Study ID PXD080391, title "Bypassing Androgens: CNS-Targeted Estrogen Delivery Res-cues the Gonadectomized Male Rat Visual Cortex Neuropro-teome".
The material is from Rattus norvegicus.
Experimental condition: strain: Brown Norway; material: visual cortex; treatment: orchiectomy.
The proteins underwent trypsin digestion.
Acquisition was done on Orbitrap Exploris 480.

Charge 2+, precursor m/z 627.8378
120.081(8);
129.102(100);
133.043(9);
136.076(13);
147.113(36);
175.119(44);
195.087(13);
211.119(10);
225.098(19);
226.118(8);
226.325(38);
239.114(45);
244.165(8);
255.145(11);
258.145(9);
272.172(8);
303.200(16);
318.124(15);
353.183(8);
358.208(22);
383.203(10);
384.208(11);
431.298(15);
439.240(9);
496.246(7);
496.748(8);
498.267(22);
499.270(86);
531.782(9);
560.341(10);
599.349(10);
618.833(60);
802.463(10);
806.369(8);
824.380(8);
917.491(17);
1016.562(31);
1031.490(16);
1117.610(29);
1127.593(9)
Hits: {"HTVDIEEKGVK": "near certain, 99%"}
Chemical formula: C54H91N15O19 | Mass error: -0.4 ppm | Bonds covered: 8 of 10 | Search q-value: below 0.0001
Annotated peaks:
129.102,y(1)-18
147.113,y(1)
211.119,a(2)
239.114,b(2)
303.200,y(3)
431.298,y(4)
496.246,b(9)-18^2
496.748,b(9)-18^2 iso1
560.341,y(5)
618.833,parent-18^2
802.463,y(7)
806.369,b(7)-18
824.380,b(7)
917.491,y(8)
1016.562,y(9)
1117.610,y(10)